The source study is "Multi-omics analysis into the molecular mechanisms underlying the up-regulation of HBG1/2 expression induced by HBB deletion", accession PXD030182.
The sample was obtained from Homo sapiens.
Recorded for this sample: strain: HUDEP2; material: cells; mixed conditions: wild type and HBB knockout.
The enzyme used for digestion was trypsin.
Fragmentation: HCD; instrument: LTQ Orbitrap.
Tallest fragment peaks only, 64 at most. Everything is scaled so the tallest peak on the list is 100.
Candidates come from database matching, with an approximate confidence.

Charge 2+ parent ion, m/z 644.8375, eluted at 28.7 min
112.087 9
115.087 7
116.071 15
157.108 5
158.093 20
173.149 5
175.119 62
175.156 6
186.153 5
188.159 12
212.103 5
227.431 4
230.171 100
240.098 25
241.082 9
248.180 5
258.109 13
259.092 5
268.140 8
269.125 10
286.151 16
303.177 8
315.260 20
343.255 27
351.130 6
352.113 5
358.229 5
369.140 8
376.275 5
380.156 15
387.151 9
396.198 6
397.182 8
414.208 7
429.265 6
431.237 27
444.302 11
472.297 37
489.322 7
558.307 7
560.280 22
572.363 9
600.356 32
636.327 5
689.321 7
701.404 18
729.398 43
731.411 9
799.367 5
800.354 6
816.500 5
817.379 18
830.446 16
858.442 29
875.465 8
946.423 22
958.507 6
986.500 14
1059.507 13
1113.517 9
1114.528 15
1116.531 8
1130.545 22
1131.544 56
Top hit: [TMT6plex]-LEQEEQQR
Confidence: almost certain
Not ruled out: -
Modified residues: a TMT 6/10/11-plex tag on the N-terminus | Formula: C50[13C]4H90N15[15N]O20 | Calculated mass: 1287.6622 Da | Precursor neutral mass: 1287.660 Da | Order not fixed by the main ion series: none
Ion assignments:
112.087: immonium R-NH3
157.108: y1-H2O+
158.093: y1-NH3+
175.119: y1+
230.171: whole tag
240.098: int(EQ-H2O)
241.082: int(EE-H2O)
258.109: int(EQ)
259.092: int(EE)
286.151: y2-NH3+
303.177: y2+
315.260: a1+
343.255: b1+
369.140: int(EQE-H2O)
387.151: int(EQE)
414.208: y3-NH3+
431.237: y3+
444.302: a2+
472.297: b2+
560.280: y4+
572.363: a3+
600.356: b3+
636.327: p-NH3++
689.321: y5+
701.404: a4+
729.398: b4+
799.367: y6-H2O+
800.354: y6-NH3+
817.379: y6+
830.446: a5+
858.442: b5+
946.423: y7+
958.507: a6+
986.500: b6+